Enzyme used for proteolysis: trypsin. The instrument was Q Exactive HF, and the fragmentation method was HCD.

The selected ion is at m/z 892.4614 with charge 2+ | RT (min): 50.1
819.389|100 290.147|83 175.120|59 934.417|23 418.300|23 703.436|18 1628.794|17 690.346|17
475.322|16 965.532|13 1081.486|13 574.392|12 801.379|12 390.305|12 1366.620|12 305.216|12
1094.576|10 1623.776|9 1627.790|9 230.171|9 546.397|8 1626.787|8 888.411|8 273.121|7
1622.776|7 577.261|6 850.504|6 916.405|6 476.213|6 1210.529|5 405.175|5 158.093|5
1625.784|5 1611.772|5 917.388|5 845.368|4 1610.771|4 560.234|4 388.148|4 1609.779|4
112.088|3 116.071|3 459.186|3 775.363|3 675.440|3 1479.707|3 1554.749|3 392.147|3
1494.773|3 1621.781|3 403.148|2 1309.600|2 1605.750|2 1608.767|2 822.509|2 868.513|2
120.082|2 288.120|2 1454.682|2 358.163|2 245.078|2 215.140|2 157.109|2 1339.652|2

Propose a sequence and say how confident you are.
[+304.2071]-LGVEFDEITADDR (confidence 99%)

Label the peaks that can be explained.
175.120,y1
290.147,y2
405.175,y3
476.213,y4
577.261,y5
690.346,y6
819.389,y7
934.417,y8
1081.486,y9
1210.529,y10
1309.600,y11
1366.620,y12
418.300,b1
475.322,b2
574.392,b3
703.436,b4
850.504,b5
965.532,b6
1094.576,b7
1494.773,b11
157.109,y1-H2O
158.093,y1-NH3
273.121,y2-NH3
388.148,y3-NH3
459.186,y4-NH3
560.234,y5-NH3
801.379,y7-H2O
916.405,y8-H2O
917.388,y8-NH3
390.305,a1
546.397,a3
675.440,a4
822.509,a5
215.140,int. IT
245.078,int. DE
288.120,int. TAD
358.163,int. DEI
392.147,int. EFD
403.148,int. TADD
112.088,immonium R-NH3
120.082,immonium F
305.216,tag ion

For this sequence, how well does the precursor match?
m/z calculated: 892.4553. Resulting error: +6.8 ppm.

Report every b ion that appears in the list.
b1, b2, b3, b4, b5, b6, b7 and b11.

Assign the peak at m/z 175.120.
For m/z 175.120, the assignment is y1: the last residue (R), charge 1+.

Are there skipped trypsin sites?
None present.